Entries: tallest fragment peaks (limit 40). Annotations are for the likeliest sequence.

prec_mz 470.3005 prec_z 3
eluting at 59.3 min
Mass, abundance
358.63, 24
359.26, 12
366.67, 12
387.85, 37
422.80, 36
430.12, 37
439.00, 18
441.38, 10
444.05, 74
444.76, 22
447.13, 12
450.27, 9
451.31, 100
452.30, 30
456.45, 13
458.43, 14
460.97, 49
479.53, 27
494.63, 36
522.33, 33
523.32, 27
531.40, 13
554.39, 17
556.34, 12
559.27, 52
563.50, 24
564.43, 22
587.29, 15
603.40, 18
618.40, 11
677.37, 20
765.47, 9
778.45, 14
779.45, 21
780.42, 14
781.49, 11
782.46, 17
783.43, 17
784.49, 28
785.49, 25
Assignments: y1 = 451.31 | y4^2 = 366.67 | b3 = 677.37 | b4^2 = 387.85 | y3-17 = 618.40 | y1 iso1 = 452.30
Candidate: (+304.21)-VC(+57.02)IPALK(+304.21), probability 0.80

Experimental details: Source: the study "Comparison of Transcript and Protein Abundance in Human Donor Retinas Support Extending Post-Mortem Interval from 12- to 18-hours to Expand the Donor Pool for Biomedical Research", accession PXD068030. Derived from Homo sapiens. Experimental condition: material: retina (macular punch inferior to fovea); mixed in multiplex: post-mortem interval 12 h and 18 h, 7 donors; fraction: high pH fraction 33% acetonitrile. Proteins were digested with trypsin. Which instrument and fragmentation? Orbitrap Eclipse and CID. Expect fragment mass errors of up to 0.5 m/z.